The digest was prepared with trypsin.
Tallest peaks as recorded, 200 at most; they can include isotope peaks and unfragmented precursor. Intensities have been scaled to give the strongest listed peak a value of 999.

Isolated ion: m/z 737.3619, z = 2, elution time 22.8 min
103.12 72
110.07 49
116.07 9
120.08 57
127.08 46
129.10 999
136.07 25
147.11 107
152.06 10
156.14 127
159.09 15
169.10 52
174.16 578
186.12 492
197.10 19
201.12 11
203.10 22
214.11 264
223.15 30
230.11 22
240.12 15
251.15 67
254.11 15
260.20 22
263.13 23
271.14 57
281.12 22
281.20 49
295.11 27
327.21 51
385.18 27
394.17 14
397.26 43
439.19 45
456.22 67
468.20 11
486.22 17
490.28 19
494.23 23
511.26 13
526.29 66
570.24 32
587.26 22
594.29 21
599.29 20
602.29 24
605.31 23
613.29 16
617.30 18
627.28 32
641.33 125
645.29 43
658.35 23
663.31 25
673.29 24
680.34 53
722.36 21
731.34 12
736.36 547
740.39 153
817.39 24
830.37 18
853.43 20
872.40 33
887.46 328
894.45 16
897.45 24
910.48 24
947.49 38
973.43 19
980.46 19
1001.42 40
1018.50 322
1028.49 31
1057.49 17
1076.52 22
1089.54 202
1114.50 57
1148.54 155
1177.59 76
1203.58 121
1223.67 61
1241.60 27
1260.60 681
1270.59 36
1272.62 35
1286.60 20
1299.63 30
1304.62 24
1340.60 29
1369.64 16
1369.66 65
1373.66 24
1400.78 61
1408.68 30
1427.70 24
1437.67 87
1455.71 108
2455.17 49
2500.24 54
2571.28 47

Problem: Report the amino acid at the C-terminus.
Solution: Residue: lysine (K).

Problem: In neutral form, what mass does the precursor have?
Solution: Result 1472.709 Da; calc: (m/z − 1.00728) × 2.

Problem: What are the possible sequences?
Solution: {"NVGNAMFVDEHLK": "99%"}

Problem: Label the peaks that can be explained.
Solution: 110.07 (immonium H); 120.08 (immonium F); 129.10 (y(1)-H2O); 186.12 (a(2)); 254.11 (b(3)-NH3); 260.20 (y(2)); 271.14 (b(3)); 385.18 (b(4)); 397.26 (y(3)); 439.19 (b(5)-NH3); 456.22 (b(5)); 526.29 (y(4)); 570.24 (b(6)-NH3); 587.26 (b(6)); 602.29 (y(10)++); 641.33 (y(5)); 680.34 (y(12)++); 740.39 (y(6)); 887.46 (y(7)); 1018.50 (y(8)); 1089.54 (y(9)); 1203.58 (y(10)); 1260.60 (y(11))

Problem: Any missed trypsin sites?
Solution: No site was missed.

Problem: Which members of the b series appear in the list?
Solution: b3, b4, b5 and b6.

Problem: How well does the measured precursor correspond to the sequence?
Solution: From the calculated m/z, 737.3614, an error of +0.7 ppm follows.